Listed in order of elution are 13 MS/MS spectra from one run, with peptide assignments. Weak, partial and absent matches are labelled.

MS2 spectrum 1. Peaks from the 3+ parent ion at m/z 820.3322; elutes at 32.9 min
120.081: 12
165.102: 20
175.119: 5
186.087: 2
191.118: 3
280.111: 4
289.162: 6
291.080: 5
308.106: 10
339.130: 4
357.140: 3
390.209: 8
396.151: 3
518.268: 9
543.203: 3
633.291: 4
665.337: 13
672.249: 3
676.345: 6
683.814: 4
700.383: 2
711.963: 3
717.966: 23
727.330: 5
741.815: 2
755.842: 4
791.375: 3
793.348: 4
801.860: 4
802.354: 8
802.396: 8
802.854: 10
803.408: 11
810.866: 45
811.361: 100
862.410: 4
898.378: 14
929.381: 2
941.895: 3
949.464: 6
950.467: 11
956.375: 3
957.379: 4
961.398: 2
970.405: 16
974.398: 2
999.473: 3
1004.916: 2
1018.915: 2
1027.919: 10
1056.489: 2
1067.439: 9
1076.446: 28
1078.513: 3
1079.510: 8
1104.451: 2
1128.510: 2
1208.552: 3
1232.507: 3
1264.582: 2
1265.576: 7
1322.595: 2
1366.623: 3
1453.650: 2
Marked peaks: y18 2+ (1076.446) | y18 3+ (717.966) | y16 2+ (970.405) | y14 2+ (898.378) | imm. F (120.081) | y17 2+ (1027.919) | b2 (308.106) | y18-H2O 2+ (1067.439) | y5 (676.345) | y1 (175.119) | y7 (862.410) | a2 (280.111) | PDGS internal (357.140) | y6 (791.375) | y8 (999.473) | y15 2+ (941.895) | y17-H2O 2+ (1018.915) | y16-H2O 2+ (961.398) | y10 (1322.595) | y11 2+ (741.815) | y9 (1128.510)
Matches:
#1 FC[Carbamidomethyl]PDGSPSEC[Carbamidomethyl]H[Carbamidomethyl]EHADC[Carbamidomethyl]VLER (toss-up)
#2 FC[Carbamidomethyl]PDGSPSE[Carbamidomethyl]C[Carbamidomethyl]HEHADC[Carbamidomethyl]VLER (long shot)
The doubt is over which residue is modified.

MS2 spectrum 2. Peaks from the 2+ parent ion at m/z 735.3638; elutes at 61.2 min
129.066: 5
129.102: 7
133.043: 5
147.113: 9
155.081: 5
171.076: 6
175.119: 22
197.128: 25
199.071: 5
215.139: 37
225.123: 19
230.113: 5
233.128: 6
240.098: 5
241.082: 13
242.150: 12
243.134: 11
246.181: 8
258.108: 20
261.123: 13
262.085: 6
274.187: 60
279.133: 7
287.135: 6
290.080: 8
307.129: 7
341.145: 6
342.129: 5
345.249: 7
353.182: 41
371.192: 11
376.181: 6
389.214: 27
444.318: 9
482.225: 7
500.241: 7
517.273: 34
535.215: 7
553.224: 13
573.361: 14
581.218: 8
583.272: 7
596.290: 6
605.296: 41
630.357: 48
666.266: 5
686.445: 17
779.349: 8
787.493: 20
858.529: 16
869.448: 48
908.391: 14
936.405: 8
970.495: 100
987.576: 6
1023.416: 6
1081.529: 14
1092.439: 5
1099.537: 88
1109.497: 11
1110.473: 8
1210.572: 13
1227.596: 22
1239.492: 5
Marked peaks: none
Matches: no confident match

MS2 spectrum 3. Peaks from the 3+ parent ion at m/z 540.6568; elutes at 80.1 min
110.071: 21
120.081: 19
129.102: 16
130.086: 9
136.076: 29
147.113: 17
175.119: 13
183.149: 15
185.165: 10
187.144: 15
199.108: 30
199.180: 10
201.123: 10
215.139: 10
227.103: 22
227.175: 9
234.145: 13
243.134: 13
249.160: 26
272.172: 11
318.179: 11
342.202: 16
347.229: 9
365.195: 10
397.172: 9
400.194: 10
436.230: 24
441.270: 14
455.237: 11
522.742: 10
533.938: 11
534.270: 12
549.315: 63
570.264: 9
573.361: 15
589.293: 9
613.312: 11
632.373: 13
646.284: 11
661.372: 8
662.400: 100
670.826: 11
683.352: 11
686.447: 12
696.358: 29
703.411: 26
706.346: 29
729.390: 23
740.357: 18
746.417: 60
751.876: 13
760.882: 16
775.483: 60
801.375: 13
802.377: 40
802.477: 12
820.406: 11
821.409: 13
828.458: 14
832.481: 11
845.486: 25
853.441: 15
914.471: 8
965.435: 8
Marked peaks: b6 (662.400) | b5 (549.315) | y6 (746.417) | b7 (775.483) | y7 (845.486) | b4 (436.230) | y6-NH3 (729.390) | imm. H (110.071) | y1 (147.113) | y1-H2O (129.102) | y7-NH3 (828.458) | y5 (632.373) | y2 (234.145) | b3 (365.195) | NNK[Carbamyl] internal (400.194) | y3 (347.229) | y1-NH3 (130.086)
Matches:
#1 NLHALILVNNK[Carbamyl]ISK (very likely)
Formula: C72H126N22O20 | Bonds covered: 10 of 13 | From protein: Decorin (DCN, P07585)

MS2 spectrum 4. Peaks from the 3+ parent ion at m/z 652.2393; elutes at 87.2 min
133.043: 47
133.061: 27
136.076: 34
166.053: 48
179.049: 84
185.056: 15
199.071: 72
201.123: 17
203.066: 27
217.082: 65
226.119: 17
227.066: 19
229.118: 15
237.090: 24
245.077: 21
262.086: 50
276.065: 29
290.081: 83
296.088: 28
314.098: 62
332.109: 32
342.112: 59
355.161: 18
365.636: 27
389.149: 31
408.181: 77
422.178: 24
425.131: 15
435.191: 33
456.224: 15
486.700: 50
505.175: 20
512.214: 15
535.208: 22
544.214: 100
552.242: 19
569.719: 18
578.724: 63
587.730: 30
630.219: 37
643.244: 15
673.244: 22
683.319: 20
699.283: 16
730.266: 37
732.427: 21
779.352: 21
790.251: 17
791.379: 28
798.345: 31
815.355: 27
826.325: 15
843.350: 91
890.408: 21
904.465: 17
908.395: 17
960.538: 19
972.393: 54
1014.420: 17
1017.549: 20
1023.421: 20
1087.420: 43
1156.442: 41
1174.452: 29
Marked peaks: y1 (166.053) | imm. C(cam) (133.043) | b5 (630.219) | y4 (435.191) | b2 (276.065) | y2 (237.090) | y8 (890.408) | b6 (790.251)
Matches:
#1 DC[Carbamidomethyl]PQEC[Carbamidomethyl]DC[Carbamidomethyl]PPNFPTAM[Oxidation] (very likely)
Formula: C78H115N21O30S4 | Bonds covered: 7 of 15 | From protein: Fibromodulin (FMOD, Q06828) | Termini: one end was not made by the enzyme

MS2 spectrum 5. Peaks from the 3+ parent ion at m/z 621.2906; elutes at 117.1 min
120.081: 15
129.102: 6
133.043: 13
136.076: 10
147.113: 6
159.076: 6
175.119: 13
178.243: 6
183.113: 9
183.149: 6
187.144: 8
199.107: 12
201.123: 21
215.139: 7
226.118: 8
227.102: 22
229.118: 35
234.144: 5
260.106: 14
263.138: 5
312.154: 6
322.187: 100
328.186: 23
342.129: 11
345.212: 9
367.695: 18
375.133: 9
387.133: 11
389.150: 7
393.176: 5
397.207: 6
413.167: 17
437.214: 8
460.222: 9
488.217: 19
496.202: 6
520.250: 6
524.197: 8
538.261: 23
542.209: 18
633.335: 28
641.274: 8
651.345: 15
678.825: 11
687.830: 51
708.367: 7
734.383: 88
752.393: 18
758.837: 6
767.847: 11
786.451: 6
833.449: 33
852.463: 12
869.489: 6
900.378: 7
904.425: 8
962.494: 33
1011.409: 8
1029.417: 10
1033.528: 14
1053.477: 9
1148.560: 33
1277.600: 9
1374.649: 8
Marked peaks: y2 (322.187) | y6-H2O (734.383) | y12 2+ (687.830) | b2 (229.118) | y8-H2O (962.494) | y7-H2O (833.449) | y10 (1148.560) | y5-H2O (633.335) | y4 (538.261) | b3 (328.186) | PE internal (227.102) | a2 (201.123) | b4 (488.217) | y6 (752.393) | y6-H2O 2+ (367.695) | y5 (651.345) | imm. F (120.081) | y9-H2O (1033.528) | VC[Carbamidomethyl] internal (260.106) | imm. C(cam) (133.043) | y1 (175.119) | PE-CO internal (199.107) | C[Carbamidomethyl]PE internal (387.133) | y13 2+ (767.847) | y12-H2O 2+ (678.825) | y11 (1277.600) | a4 (460.222) | DVC[Carbamidomethyl] internal (375.133) | PEN[Ammonia-loss]AE internal (524.197) | y12 (1374.649) | TL-CO internal (187.144) | y3 (437.214) | b9 (1011.409) | TL internal (215.139) | y13-H2O 2+ (758.837) | y4-H2O (520.250)
Matches:
#1 IDVC[Carbamidomethyl]PEN[Ammonia-loss]AEVTLTDFR (likely)

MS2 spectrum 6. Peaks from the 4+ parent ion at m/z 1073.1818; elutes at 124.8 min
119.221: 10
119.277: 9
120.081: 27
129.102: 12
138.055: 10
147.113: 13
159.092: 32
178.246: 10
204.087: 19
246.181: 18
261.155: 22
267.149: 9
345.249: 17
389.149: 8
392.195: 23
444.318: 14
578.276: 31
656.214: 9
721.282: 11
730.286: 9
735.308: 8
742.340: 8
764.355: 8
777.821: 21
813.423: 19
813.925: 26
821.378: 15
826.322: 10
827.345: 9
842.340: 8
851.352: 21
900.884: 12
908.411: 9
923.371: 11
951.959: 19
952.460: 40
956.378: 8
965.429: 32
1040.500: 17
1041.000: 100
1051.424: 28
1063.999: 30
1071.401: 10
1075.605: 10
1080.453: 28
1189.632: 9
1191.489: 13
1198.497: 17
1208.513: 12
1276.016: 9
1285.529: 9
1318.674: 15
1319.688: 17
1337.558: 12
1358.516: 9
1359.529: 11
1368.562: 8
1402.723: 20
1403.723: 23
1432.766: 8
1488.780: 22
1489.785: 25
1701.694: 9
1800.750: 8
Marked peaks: y8 (965.429) | imm. W (159.092) | y4 (578.276) | y9 (1080.453) | b9 (1051.424) | imm. F (120.081) | y3 (392.195) | y2 (261.155) | b13-H2O 2+ (777.821) | b10 (1198.497) | y6 (821.378) | y1 (147.113) | y10-NH3 (1191.489) | y1-H2O (129.102) | y10 (1208.513) | y11 (1337.558) | b8 (923.371) | y23 2+ (1359.529) | a2 (267.149) | b21 2+ (1276.016) | y7 (908.411) | b11 (1285.529) | y5 (764.355) | b12-H2O (1368.562) | b6 (735.308)
Matches:
#1 FFTSHN[Deamidated]GMQFSTWDN[Deamidated]DNDKFEGNC[Carbamidomethyl]AEQDGSGWWMNK (long shot)
#2 FFTSHN[Deamidated]GMQFSTWDNDN[Deamidated]DKFEGNC[Carbamidomethyl]AEQDGSGWWMNK (long shot)
#3 FFTSHN[Deamidated]GMQFSTWDNDNDKFEGNC[Carbamidomethyl]AEQDGSGWWMNK isolated at M+1 (long shot)
#4 FFTSHN[Deamidated]GMQFSTWDNDNDKFEGN[Deamidated]C[Carbamidomethyl]AEQDGSGWWMNK (long shot)
From protein: Fibrinogen gamma chain (FGG, P02679)

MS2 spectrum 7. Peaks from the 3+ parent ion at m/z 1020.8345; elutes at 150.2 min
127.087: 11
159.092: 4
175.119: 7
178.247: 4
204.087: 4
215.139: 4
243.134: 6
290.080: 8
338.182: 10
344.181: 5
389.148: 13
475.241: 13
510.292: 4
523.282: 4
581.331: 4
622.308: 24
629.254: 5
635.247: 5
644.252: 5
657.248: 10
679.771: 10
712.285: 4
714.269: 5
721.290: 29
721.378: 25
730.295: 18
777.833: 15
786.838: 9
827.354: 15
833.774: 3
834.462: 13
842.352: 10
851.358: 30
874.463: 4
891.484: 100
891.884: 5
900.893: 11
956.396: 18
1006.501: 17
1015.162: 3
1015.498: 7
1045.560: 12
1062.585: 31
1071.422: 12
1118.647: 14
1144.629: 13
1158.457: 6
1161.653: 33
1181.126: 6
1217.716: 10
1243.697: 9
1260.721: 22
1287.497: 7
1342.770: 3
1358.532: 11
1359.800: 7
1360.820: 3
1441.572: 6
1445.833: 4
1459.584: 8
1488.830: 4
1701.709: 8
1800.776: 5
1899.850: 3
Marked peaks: y7 (891.484) | y9 (1161.653) | y8 (1062.585) | b15 2+ (851.358) | b13-H2O 2+ (721.290) | y5 (721.378) | y4 (622.308) | y10 (1260.721) | b8 (956.396) | b13 2+ (730.295) | b14-H2O 2+ (777.833) | b7 (827.354) | y9-NH3 (1144.629) | b3 (389.148) | y3 (475.241) | y6 (834.462) | y8-NH3 (1045.560) | b9 (1071.422) | b16 2+ (900.893) | b12 (1358.532) | b15-H2O 2+ (842.352) | b12 2+ (679.771) | y2 (338.182) | b5 (657.248) | y10-NH3 (1243.697) | b14 2+ (786.838) | b2 (290.080) | b15 (1701.709) | b13 (1459.584) | parent-NH3 3+ isotope (1015.498) | y11 (1359.800) | y1 (175.119) | b11 (1287.497) | b13-H2O (1441.572) | b10 (1158.457) | IE internal (243.134) | b16 (1800.776) | b6 (714.269) | b11-H2O 2+ (635.247) | a5 (629.254) | b16-H2O 2+ (891.884) | TLE internal (344.181) | b11 2+ (644.252) | y9 2+ (581.331) | TL internal (215.139) | y12 (1488.830) | y8-NH3 2+ (523.282) | y7-NH3 (874.463) | y11-NH3 (1342.770) | b17 (1899.850) | parent-NH3 3+ (1015.162)
Matches:
#1 C[Carbamidomethyl]EVMHGIEDSEATLEVVVK[Carbamyl]GIVFHYR (very likely)
Formula: C134H210N36O42S2 | Bonds covered: 23 of 25 | From protein: Aggrecan core protein (ACAN, P16112)

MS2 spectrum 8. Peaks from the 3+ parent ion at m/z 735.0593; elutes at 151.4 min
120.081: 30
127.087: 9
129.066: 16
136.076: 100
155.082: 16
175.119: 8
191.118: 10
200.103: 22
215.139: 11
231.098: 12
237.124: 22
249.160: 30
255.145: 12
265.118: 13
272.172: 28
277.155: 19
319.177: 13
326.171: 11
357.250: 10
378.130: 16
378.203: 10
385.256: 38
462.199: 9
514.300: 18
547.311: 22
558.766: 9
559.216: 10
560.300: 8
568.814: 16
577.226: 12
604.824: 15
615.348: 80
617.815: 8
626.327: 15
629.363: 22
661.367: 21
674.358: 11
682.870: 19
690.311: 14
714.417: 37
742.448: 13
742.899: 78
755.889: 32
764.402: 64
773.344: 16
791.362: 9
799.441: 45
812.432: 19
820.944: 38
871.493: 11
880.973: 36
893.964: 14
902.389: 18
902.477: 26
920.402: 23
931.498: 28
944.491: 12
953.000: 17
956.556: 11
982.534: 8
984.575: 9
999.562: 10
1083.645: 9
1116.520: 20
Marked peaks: imm. F (120.081) | y6 (629.363) | y7 (742.448) | y8 (871.493) | y3 (357.250) | y9 (984.575) | y10 (1083.645)
Matches:
#1 VTFN[Deamidated]GLN[Deamidated]QMIVIELGTNPLK (toss-up)
#2 VTFN[Deamidated]GLNQ[Deamidated]MIVIELGTNPLK (long shot)
#3 VTFNGLN[Deamidated]Q[Deamidated]MIVIELGTNPLK (long shot)
The doubt is over which residue is modified.

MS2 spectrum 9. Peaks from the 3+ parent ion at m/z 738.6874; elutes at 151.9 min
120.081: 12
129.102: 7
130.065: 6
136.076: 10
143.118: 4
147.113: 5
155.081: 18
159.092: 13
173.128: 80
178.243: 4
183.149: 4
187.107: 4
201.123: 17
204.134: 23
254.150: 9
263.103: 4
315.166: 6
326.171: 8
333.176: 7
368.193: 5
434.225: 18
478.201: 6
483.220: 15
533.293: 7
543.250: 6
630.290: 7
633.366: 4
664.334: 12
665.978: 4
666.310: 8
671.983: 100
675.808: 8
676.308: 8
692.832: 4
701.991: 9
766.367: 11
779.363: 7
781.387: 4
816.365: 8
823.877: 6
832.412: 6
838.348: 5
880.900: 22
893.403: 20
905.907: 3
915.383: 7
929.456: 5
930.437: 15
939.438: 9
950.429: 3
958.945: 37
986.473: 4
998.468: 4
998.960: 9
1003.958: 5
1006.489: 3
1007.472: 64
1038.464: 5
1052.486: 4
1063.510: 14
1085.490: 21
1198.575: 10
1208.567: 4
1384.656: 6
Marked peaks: none
Matches: no peptide assigned

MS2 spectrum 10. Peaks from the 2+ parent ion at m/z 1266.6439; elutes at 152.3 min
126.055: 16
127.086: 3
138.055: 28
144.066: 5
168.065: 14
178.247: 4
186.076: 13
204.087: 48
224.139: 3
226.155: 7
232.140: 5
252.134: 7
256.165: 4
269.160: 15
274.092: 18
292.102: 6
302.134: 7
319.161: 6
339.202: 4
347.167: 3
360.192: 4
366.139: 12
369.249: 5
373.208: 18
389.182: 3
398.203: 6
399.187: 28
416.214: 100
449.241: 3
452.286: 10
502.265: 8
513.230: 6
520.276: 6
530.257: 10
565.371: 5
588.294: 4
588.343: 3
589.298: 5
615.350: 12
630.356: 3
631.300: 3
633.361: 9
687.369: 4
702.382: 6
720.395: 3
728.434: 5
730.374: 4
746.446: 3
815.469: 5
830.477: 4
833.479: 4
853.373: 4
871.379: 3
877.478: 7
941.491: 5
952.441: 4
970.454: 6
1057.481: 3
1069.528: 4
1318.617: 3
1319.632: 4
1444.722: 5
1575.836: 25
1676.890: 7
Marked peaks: y3 (416.214) | y3-NH3 (399.187) | TTAV internal (373.208) | b6-H2O (615.350) | y4 (530.257) | b6 (633.361) | b5-H2O (502.265) | y2-NH3 (302.134) | b5 (520.276) | y3-H2O (398.203) | y4-NH3 (513.230) | y2 (319.161) | b8-H2O (815.469) | b7-H2O (728.434) | IAAL internal (369.249) | b3-H2O (360.192) | y20-NH3 2+ (1069.528) | IAA internal (256.165) | y6 (730.374) | b8 (833.479) | b4 (449.241) | y5 (631.300) | b7 (746.446)
Matches:
#1 YTIAALLSPYSYSTTAVVTNPK[Carbamyl]E (toss-up)

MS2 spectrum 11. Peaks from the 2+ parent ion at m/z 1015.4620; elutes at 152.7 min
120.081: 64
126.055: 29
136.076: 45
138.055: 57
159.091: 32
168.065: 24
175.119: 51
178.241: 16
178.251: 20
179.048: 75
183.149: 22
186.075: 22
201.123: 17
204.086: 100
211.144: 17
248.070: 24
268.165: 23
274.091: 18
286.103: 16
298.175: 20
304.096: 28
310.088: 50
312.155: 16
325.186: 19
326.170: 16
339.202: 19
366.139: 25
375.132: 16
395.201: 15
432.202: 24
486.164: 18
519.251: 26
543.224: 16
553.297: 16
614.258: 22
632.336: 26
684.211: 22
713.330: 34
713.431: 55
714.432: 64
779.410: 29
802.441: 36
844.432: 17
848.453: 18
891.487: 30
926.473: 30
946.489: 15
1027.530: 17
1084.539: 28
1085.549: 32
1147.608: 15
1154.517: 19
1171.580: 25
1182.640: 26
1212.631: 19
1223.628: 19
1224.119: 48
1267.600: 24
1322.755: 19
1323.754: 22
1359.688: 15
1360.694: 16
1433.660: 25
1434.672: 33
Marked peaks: y1 (179.048) | y2 (310.088) | imm. Y (136.076) | imm. W (159.091) | b3-H2O (268.165) | y6 (684.211) | b8 (848.453)
Matches:
#1 LATTGQLYLAWQAGMDMC[Carbamidomethyl] (toss-up)

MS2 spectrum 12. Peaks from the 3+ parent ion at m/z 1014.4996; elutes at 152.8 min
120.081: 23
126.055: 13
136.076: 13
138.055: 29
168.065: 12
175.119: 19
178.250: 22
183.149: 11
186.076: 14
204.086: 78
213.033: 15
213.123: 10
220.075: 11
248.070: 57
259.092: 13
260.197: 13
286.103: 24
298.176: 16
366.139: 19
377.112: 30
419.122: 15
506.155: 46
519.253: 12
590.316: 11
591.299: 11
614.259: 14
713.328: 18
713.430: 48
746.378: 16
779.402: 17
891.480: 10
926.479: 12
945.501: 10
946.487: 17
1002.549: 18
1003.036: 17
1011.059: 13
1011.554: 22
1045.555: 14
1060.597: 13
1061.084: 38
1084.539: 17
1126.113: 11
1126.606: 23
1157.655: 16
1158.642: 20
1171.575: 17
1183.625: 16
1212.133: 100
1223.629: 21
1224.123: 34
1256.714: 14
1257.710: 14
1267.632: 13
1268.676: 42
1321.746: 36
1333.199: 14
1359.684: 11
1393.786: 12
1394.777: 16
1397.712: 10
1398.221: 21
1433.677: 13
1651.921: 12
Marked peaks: y22 2+ (1212.133) | b2 (248.070) | b4 (506.155) | y23 2+ (1268.676) | y19 2+ (1061.084) | b3 (377.112) | y20 2+ (1126.606) | y18 2+ (1011.554) | y25 2+ isotope (1398.221) | y10 (1158.642) | y18-H2O 2+ (1002.549) | y18-NH3 2+ (1003.036) | y8 (946.487) | y21 2+ (1183.625) | y12 (1394.777) | C[Carbamidomethyl]EE internal (419.122) | y9 (1045.555) | y11 (1257.710) | y24 2+ (1333.199) | y2 (260.197) | EE internal (259.092) | y15 (1651.921) | a2 (220.075) | y5 (591.299) | y25 2+ (1397.712)
Matches:
#1 SC[Carbamidomethyl]EELGNMVQELSGLHVLVNQLSEN[Deamidated]LK (toss-up)
#2 SC[Carbamidomethyl]EELGNMVQELSGLHVLVN[Deamidated]QLSENLK (long shot)
#3 SC[Carbamidomethyl]EELGNMVQELSGLHVLVNQ[Deamidated]LSENLK (long shot)
The doubt is over which residue is modified.
From protein: Thrombospondin-2 (THBS2, P35442)

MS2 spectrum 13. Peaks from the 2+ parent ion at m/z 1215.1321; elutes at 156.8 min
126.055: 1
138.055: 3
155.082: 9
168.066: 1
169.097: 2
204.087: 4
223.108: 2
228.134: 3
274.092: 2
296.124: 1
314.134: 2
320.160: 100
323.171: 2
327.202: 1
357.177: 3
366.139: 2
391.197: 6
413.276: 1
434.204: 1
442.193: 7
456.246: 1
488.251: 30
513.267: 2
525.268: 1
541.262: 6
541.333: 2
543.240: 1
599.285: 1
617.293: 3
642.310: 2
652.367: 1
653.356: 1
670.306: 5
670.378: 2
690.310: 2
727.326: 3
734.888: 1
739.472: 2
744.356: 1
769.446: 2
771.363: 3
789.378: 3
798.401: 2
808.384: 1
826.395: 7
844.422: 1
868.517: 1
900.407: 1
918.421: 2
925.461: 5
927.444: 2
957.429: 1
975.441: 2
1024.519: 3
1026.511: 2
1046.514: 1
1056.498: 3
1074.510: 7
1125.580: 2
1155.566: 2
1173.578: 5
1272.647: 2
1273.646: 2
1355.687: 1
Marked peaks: y3 (320.160) | y5 (488.251) | PG internal (155.082) | b10 (1074.510) | PSEQ internal (442.193) | y4 (391.197) | PSEQV internal (541.262) | PSEQVE internal (670.306) | b11 (1173.578) | b10-H2O (1056.498) | b7 (789.378) | y6 (617.293) | EQV internal (357.177) | b7-H2O (771.363) | QV internal (228.134) | y2 (223.108) | b12 isotope (1273.646) | b9 (975.441) | b12 (1272.647) | b8 (918.421) | PA internal (169.097) | b11-H2O (1155.566) | PAPG internal (323.171) | b6 (690.310) | PSE internal (314.134) | VVTL internal (413.276) | b8-H2O (900.407) | VNLE internal (456.246) | b13-H2O (1355.687) | LVN internal (327.202) | a10 (1046.514) | y6-H2O (599.285) | PSE-H2O internal (296.124) | b9-H2O (957.429) | y8 (844.422)
Matches:
#1 FTPSEQVEGVVVTLVNLEPAPGF (near certain)
Formula: C112H173N25O35 | Bonds covered: 13 of 22 | From protein: Cartilage intermediate layer protein 2 (CILP2, Q8IUL8) | Termini: one end was not made by the enzyme

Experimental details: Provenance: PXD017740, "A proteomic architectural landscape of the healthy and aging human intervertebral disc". The sample was taken from Homo sapiens. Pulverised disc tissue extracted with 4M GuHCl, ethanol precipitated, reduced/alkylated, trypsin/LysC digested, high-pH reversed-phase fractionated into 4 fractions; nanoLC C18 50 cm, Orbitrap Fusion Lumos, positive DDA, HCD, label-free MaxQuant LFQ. The sample: material: intervertebral disc; extract: 4M guanidine hydrochloride extract, tryptic peptides; fraction: high pH reversed-phase fraction 2. The proteins had been digested by trypsin. Mass spectrometer Orbitrap Fusion Lumos, fragmentation HCD.